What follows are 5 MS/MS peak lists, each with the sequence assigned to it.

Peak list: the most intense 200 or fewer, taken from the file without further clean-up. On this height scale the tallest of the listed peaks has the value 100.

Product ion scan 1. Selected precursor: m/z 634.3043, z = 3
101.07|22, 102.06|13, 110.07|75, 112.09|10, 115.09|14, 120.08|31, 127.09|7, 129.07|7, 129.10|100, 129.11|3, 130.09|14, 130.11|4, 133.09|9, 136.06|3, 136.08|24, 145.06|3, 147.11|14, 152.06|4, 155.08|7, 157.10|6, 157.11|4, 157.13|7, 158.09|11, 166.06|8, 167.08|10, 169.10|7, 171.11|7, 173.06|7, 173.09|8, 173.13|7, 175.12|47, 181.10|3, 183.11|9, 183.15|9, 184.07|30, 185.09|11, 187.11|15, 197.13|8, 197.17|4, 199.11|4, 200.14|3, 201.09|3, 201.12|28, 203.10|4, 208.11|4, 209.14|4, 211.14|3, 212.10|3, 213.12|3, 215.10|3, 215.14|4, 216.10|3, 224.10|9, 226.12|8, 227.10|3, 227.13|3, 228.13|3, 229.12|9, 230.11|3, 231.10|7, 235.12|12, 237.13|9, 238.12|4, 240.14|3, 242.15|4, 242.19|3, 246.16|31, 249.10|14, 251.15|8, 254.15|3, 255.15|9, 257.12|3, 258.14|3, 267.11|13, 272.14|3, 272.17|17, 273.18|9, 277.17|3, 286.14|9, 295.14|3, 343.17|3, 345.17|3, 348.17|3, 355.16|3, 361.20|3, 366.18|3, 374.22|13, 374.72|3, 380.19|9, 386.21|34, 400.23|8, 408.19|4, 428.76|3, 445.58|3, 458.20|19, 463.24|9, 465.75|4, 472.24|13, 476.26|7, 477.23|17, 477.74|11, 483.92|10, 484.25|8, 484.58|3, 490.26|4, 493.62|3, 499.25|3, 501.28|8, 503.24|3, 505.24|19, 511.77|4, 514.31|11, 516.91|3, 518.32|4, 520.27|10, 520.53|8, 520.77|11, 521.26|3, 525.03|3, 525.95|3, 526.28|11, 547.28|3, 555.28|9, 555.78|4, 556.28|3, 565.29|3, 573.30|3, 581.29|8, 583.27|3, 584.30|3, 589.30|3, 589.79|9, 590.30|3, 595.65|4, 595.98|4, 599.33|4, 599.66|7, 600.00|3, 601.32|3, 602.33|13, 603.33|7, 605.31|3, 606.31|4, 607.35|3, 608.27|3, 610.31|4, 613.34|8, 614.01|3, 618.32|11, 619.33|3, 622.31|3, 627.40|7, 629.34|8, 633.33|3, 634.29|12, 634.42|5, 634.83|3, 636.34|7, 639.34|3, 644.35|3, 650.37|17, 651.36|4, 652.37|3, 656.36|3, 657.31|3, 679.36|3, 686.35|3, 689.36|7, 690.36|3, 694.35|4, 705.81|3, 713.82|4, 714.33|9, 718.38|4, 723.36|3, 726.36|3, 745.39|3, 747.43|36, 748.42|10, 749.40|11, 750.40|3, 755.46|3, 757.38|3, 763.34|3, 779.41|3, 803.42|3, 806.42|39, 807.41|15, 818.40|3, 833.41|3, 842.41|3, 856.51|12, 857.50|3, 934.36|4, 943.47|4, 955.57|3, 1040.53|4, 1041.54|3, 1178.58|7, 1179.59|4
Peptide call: KLEHVSS[Phospho]PHGFTTGAPR
Probability correct: 0.90
Alternative assignments: KLEHVS[Phospho]SPHGFTTGAPR - 0.05
Intensity explained: 25%
Species: Neurospora crassa
Precursor neutral mass: 1899.891 Da
Residues whose order the peaks leave open: K1-L2, E3-V5, S6-S7, G14-A15
Labelled peaks, taking the likeliest candidate:
102.06 immonium E
110.07 immonium H
112.09 immonium R-NH3
120.08 immonium F
129.11 immonium R
157.11 y1-H2O+
158.09 y1-NH3+
175.12 y1+
212.10 internal TGA-H2O
226.12 internal GAP
230.11 internal TGA
242.19 b2+
255.15 y2-NH3+
272.17 y2+
348.17 internal EHV-H2O
366.18 internal EHV
380.19 internal LEH
400.23 y4+
463.24 y9-H2O++
472.24 y9++
501.28 y5+
511.77 y10-H2O++
520.77 y10++
555.28 y11-H3PO4++
555.78 y11-H3PO4++ iso1
556.28 y11-H3PO4++ iso2
602.33 y6+
603.33 y6+ iso1
607.35 b5+
749.40 y7+
750.40 y7+ iso1
806.42 y8+
943.47 y9+
1040.53 y10+
1041.54 y10+ iso1

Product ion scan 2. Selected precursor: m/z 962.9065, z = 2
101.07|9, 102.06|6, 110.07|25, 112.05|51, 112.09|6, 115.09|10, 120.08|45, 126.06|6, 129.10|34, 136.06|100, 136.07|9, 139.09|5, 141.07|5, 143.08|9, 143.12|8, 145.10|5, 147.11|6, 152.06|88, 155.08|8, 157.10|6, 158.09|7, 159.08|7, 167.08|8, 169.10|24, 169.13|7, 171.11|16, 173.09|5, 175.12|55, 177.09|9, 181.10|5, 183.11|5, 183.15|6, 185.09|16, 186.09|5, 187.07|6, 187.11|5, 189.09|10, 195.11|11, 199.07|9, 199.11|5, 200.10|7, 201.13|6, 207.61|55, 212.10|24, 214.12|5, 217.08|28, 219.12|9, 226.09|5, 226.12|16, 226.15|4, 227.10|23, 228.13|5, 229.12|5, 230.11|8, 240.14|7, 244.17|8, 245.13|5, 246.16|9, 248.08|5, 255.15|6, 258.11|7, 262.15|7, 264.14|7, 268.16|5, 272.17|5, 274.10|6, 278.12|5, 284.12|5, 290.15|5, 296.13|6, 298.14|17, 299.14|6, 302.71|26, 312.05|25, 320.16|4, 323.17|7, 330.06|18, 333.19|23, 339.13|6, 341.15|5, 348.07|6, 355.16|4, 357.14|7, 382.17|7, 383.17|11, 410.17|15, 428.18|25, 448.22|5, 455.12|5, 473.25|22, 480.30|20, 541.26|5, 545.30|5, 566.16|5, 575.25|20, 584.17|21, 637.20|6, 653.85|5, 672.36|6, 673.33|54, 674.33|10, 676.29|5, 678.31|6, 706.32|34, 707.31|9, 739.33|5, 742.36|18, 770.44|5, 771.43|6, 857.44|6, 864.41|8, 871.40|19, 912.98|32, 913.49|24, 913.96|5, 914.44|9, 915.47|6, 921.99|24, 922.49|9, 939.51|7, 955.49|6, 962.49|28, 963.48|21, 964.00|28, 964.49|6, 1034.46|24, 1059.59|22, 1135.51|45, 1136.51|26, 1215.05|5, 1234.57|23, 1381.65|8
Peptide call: SEGTAFVTYES[Phospho]PQDASR
Probability correct: 0.90
Alternative assignments: none
Intensity explained: 30%
Species: Neurospora crassa
Precursor neutral mass: 1923.798 Da
Residues whose order the peaks leave open: S1-E2, T4-S11, P12-Q13
Labelled peaks:
101.07 immonium Q
102.06 immonium E
112.09 immonium R-NH3
120.08 immonium F
136.07 immonium Y
158.09 y1-NH3+
175.12 y1+
189.09 a2+
199.07 b2-H2O+
212.10 internal GTA-H2O
217.08 b2+
230.11 internal GTA
245.13 y2-NH3+
262.15 y2+
274.10 b3+
333.19 y3+
341.15 internal PQD
357.14 b4-H2O+
428.18 b5-H2O+
448.22 y4+
575.25 b6-H2O+
673.33 y6+
674.33 y6+ iso1
742.36 y7-H3PO4+
871.40 y8-H3PO4+
1034.46 y9-H3PO4+
1135.51 y10-H3PO4+
1136.51 y10-H3PO4+ iso1
1234.57 y11-H3PO4+
1381.65 y12-H3PO4+

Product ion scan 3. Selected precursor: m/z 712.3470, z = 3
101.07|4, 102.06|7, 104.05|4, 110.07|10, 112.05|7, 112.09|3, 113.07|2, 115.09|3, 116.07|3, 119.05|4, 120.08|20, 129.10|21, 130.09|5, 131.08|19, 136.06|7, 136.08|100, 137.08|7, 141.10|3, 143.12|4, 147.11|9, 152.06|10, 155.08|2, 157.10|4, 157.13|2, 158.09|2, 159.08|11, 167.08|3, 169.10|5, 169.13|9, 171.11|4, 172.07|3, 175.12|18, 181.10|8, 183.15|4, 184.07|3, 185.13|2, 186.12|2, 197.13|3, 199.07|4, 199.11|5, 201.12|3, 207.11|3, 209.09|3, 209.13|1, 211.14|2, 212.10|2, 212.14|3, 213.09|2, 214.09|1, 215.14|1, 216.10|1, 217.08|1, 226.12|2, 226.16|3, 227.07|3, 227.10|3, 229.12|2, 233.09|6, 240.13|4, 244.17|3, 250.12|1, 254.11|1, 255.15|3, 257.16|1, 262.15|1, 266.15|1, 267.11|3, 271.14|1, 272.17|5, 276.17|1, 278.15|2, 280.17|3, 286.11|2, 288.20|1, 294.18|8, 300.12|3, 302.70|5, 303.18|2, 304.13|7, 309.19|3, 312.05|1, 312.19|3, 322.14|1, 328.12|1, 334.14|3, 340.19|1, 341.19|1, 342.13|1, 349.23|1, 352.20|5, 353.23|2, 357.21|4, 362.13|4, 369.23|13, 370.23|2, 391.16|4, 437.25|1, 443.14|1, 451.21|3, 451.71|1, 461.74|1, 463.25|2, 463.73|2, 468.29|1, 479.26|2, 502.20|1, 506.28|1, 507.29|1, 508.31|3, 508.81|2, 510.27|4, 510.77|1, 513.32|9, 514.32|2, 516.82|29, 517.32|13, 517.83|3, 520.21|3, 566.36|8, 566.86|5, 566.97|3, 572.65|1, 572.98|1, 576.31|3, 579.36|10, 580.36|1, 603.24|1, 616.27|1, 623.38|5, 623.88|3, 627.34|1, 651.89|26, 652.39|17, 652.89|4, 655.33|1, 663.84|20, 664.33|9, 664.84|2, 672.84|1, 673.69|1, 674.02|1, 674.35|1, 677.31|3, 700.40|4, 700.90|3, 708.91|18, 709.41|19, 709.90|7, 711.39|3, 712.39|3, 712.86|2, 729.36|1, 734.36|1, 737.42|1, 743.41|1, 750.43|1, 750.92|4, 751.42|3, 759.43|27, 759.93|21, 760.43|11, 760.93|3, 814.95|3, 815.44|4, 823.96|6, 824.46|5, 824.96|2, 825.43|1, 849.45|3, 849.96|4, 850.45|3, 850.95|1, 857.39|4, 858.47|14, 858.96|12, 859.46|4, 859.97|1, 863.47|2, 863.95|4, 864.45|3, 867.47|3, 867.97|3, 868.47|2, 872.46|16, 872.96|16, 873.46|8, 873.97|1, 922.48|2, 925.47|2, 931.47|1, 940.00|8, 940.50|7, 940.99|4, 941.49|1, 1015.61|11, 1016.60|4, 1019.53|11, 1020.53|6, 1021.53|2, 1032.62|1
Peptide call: SAYS[Phospho]ETNGNVPSLRPLPPR
Probability correct: 0.98
Alternative assignments: none
Intensity explained: 55%
Species: Neurospora crassa
Precursor neutral mass: 2134.019 Da
Residues whose order the peaks leave open: S1-A2, S12-R14, P15-L16
Labelled peaks:
102.06 immonium E
112.09 immonium R-NH3
131.08 a2+
136.08 immonium Y
137.08 immonium Y iso1
158.09 y1-NH3+
159.08 b2+
169.13 internal VP-CO
172.07 internal NG
175.12 y1+
183.15 internal PL-CO
197.13 internal VP
201.12 internal SL
211.14 internal PL
216.10 internal TN
255.15 y2-NH3+
272.17 y2+
286.11 internal NGN
304.13 b3-H2O+
322.14 b3+
352.20 y3-NH3+
369.23 y3+
370.23 y3+ iso1
391.16 b4-H3PO4+
468.29 y8++
508.31 y9-NH3++
508.81 y9-NH3++ iso1
516.82 y9++
517.32 y9++ iso1
517.83 y9++ iso2
520.21 b5-H3PO4+
566.36 y10++
566.86 y10++ iso1
579.36 y5+
580.36 y5+ iso1
623.38 y11++
623.88 y11++ iso1
651.89 y12++
652.39 y12++ iso1
652.89 y12++ iso2
700.40 y13-NH3++
700.90 y13-NH3++ iso1
708.91 y13++
709.41 y13++ iso1
709.90 y13++ iso2
750.43 y14-H2O++
750.92 y14-NH3++
751.42 y14-NH3++ iso1
759.43 y14++
759.93 y14++ iso1
760.43 y14++ iso2
760.93 y14++ iso3
814.95 y15-H2O++
815.44 y15-NH3++
823.96 y15++
824.46 y15++ iso1
824.96 y15++ iso2
858.47 y16-H3PO4++
858.96 y16-H3PO4++ iso1
859.46 y16-H3PO4++ iso2
859.97 y16-H3PO4++ iso3
940.00 y17-H3PO4++
940.50 y17-H3PO4++ iso1
940.99 y17-H3PO4++ iso2
941.49 y17-H3PO4++ iso3
1015.61 y9-NH3+
1032.62 y9+

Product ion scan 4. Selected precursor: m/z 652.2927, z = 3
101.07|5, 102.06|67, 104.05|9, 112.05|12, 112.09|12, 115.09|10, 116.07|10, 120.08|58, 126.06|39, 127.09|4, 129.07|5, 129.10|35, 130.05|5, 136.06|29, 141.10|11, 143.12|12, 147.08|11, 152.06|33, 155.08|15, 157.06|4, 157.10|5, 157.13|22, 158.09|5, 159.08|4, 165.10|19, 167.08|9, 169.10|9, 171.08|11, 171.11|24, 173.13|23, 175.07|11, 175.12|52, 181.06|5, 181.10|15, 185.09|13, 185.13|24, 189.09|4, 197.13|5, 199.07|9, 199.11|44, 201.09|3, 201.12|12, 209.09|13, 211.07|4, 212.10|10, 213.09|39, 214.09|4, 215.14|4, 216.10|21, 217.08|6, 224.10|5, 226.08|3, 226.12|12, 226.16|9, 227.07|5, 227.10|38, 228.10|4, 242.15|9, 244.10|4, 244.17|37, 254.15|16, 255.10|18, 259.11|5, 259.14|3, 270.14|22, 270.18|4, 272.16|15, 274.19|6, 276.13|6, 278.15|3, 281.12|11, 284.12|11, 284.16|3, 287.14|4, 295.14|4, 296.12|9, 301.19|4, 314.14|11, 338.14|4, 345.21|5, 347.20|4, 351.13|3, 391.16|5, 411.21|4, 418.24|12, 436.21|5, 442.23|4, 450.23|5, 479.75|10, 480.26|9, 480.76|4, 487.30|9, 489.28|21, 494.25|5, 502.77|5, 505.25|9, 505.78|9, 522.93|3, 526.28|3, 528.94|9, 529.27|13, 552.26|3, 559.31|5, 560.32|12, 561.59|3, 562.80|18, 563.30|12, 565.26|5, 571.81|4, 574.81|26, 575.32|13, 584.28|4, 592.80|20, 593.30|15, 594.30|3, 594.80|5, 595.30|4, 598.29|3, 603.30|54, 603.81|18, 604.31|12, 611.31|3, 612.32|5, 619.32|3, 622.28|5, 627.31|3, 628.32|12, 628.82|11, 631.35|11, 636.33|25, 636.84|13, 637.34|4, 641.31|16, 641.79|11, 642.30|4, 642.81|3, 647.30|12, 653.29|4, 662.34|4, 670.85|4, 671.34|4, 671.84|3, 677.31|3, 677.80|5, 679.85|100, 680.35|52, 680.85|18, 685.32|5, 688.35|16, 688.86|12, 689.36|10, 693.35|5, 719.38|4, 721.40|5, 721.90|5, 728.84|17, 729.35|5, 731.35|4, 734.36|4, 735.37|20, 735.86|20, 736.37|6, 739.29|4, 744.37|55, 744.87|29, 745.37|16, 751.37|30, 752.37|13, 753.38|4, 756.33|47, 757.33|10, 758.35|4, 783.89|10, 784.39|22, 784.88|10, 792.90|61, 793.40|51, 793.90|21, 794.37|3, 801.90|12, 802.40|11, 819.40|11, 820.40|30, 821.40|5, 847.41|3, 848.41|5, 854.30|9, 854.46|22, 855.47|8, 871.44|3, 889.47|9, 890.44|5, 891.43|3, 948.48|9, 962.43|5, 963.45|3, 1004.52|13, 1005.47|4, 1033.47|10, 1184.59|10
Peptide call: [Acetyl]-TEPESFNRPGS[Phospho]AAAAATR
Probability correct: 0.99
Alternative assignments: none
Intensity explained: 33%
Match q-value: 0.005
Species: Neurospora crassa
Precursor neutral mass: 1953.856 Da
Residues whose order the peaks leave open: T1-E2, P3-E4, F6-S11, A16-T17
Labelled peaks:
102.06 immonium E
112.09 immonium R-NH3
116.07 a1+
120.08 immonium F
158.09 y1-NH3+
165.10 y3-H2O++
175.12 y1+
255.10 b2-H2O+
259.14 y2-NH3+
296.12 internal PES-H2O
314.14 internal PES
347.20 y3+
391.16 y8-NH3++
418.24 y4+
489.28 y5+
505.25 internal SFNR
505.78 y11-H3PO4++
560.32 y6+
561.59 y16+++
562.80 y12-H3PO4++
563.30 y12-H3PO4++ iso1
631.35 y7+
636.33 y13-H3PO4++
636.84 y13-H3PO4++ iso1
637.34 y13-H3PO4++ iso2
679.85 y14-H3PO4++
680.35 y14-H3PO4++ iso1
680.85 y14-H3PO4++ iso2
685.32 y13++
728.84 y14++
731.35 internal PESFNR
744.37 y15-H3PO4++
744.87 y15-H3PO4++ iso1
745.37 y15-H3PO4++ iso2
792.90 y16-H3PO4++
793.40 y16-H3PO4++ iso1
793.90 y16-H3PO4++ iso2

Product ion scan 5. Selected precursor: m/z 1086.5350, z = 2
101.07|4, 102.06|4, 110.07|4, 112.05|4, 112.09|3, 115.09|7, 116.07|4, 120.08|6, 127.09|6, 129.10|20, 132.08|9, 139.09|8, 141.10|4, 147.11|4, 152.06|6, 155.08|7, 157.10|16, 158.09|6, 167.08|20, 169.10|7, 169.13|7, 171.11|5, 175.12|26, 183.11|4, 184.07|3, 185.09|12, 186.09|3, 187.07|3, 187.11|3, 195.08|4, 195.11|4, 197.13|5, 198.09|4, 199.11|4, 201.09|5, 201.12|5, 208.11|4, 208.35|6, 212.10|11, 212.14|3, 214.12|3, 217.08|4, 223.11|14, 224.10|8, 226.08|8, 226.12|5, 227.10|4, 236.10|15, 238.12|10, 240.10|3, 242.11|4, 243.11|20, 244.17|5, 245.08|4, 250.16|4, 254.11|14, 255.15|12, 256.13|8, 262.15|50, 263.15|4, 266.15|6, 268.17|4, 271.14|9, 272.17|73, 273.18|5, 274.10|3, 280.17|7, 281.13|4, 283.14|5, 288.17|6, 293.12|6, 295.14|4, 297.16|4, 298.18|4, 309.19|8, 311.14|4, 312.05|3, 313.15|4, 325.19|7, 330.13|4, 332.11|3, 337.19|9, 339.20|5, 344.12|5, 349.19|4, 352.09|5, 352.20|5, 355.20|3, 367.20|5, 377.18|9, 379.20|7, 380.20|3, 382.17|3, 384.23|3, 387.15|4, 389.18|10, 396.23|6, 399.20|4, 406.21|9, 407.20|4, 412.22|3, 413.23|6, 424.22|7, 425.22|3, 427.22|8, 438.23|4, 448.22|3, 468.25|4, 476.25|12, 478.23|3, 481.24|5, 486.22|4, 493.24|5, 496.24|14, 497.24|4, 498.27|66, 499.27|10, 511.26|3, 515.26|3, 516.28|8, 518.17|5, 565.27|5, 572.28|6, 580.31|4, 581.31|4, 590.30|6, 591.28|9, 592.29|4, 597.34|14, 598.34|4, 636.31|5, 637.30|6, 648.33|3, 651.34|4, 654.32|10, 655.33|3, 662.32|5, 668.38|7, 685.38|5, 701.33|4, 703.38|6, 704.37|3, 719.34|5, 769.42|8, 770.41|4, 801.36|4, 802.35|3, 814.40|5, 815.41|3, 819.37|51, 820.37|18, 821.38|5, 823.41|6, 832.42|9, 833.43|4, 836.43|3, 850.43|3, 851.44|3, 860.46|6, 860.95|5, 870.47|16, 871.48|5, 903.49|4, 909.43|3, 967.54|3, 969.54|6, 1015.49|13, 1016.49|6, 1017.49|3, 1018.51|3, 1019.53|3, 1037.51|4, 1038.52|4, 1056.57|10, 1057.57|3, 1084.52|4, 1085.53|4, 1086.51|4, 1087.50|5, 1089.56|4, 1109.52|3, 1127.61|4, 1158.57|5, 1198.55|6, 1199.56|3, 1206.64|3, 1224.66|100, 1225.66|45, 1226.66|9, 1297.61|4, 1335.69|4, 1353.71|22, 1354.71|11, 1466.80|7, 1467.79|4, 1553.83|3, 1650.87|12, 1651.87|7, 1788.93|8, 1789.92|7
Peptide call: LGPSS[Phospho]PSLEPASVTTAVPEPR
Probability correct: 0.85
Alternative assignments: LGPS[Phospho]SPSLEPASVTTAVPEPR - 0.10
Intensity explained: 51%
Species: Neurospora crassa
Precursor neutral mass: 2171.055 Da
Residues whose order the peaks leave open: L1-G2, P18-E19
Labelled peaks, taking the likeliest candidate:
102.06 immonium E
112.09 immonium R-NH3
127.09 internal GP-CO
141.10 internal PA-CO
155.08 internal GP
157.10 internal PS-CO
158.09 y1-NH3+
167.08 internal PS-H2O
169.10 internal PA
169.13 internal VP-CO
171.11 b2+
175.12 y1+
183.11 internal SL-H2O
185.09 internal PS
187.11 internal SV
197.13 internal VP
199.11 internal EP-CO
201.12 internal SL
224.10 internal GPS-H2O
227.10 internal EP
242.11 internal GPS
250.16 b3-H2O+
255.15 y2-NH3+
268.17 b3+
272.17 y2+
273.18 y2+ iso1
280.17 internal PSL-H2O
298.18 internal PSL
337.19 b4-H2O+
352.09 internal PSS[Phospho]
355.20 b4+
424.22 b5-H3PO4+
427.22 internal PSLE
481.24 y4-NH3+
498.27 y4+
499.27 y4+ iso1
580.31 y5-NH3+
597.34 y5+
598.34 y5+ iso1
651.34 y6-NH3+
668.38 y6+
769.42 y7+
801.36 b8-H2O+
819.37 b8+
820.37 b8+ iso1
821.38 b8+ iso2
850.43 b9-H3PO4+
851.44 b9-H3PO4+ iso1
860.46 y17-H3PO4++
860.95 y17-H3PO4++ iso1
870.47 y8+
871.48 y8+ iso1
909.43 y17++
969.54 y9+
1018.51 b11-H3PO4+
1019.53 b11-H3PO4+ iso1
1056.57 y10+
1057.57 y10+ iso1
1127.61 y11+
1206.64 y12-H2O+
1224.66 y12+
1225.66 y12+ iso1
1226.66 y12+ iso2
1335.69 y13-H2O+
1353.71 y13+
1354.71 y13+ iso1
1466.80 y14+
1467.79 y14+ iso1
1553.83 y15+
1650.87 y16+
1651.87 y16+ iso1

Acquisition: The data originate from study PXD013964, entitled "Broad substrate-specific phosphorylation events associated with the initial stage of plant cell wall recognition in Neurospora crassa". Origin (species): Neurospora crassa. Protease used: trypsin. Analysis was carried out on Q Exactive.